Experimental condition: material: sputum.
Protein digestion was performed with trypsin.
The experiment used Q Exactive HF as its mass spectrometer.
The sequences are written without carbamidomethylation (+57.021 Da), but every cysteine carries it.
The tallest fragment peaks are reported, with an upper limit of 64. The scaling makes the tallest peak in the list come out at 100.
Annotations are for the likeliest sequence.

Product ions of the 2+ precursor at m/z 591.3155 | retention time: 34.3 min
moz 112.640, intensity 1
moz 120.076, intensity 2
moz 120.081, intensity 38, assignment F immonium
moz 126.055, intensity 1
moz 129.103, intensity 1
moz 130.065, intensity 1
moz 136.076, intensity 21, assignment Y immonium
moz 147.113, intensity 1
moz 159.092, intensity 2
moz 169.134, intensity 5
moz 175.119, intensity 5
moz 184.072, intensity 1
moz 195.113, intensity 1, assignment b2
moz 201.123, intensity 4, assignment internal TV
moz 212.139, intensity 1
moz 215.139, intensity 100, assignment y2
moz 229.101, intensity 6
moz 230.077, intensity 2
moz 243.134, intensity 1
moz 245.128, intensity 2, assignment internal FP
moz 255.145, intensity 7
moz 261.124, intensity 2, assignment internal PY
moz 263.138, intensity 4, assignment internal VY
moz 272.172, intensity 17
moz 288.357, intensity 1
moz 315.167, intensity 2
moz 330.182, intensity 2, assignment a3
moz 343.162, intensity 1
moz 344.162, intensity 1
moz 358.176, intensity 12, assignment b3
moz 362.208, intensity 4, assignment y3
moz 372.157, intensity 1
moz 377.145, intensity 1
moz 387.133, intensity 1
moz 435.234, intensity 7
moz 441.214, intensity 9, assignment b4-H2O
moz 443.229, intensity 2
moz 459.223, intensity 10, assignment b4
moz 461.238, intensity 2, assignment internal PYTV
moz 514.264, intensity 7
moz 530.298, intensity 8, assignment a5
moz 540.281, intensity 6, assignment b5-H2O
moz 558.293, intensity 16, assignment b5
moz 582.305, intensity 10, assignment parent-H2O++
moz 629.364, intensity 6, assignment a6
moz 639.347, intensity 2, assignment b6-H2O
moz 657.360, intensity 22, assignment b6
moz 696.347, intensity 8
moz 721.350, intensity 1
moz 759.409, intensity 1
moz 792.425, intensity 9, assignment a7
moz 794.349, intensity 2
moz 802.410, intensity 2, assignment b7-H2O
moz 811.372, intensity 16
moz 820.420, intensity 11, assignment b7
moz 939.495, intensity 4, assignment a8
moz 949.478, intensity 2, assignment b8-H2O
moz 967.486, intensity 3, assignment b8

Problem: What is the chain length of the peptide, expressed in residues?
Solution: 10 residues long.

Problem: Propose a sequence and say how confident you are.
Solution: PPYTVVYFPV [high, 99%]

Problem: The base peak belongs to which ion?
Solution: You are looking at y2 at m/z 215.139, which corresponds to the last 2 residues (PV), charge 1+.